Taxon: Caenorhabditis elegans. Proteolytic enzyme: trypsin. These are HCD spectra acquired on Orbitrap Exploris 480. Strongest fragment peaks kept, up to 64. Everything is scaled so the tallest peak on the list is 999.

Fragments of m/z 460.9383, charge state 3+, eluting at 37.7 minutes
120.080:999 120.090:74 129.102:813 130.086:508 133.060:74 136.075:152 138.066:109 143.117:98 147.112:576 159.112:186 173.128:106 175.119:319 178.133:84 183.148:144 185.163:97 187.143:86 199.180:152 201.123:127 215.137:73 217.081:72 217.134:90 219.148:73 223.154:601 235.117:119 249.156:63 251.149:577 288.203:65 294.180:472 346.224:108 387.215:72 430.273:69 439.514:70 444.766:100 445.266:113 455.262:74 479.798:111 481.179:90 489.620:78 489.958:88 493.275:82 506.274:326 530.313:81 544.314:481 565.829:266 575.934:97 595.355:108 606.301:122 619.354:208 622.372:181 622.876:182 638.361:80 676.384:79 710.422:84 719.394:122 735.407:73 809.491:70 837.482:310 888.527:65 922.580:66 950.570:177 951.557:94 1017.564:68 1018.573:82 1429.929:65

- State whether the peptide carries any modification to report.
  None.

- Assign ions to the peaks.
  147.112 y1 +K; 294.180 y2 +F; 888.527 y7; 444.766 y7++; 1017.564 y8 +E; 565.829 y9++ +I; 622.372 y10++ +L; 251.149 b2 +HL; 493.275 b4 +IE; 479.798 b8++; 544.314 b9++ +E; 129.102 y1-H2O; 130.086 y1-NH3; 346.224 b3-H2O; 223.154 a2; 455.262 precursor-NH3+++; 120.080 imm(F); 445.266 y7++ M+1; 622.876 y10++ M+1; 1018.573 y8 M+1

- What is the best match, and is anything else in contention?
  HLIELRPVEFK (prob. 0.99)

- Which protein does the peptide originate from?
  39S ribosomal protein L30, mitochondrial (mrpl-30, Q9UA63), residues 110 to 120.

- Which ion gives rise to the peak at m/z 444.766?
  It is y7++ at m/z 444.766: the last 7 residues (LRPVEFK), charge 2+.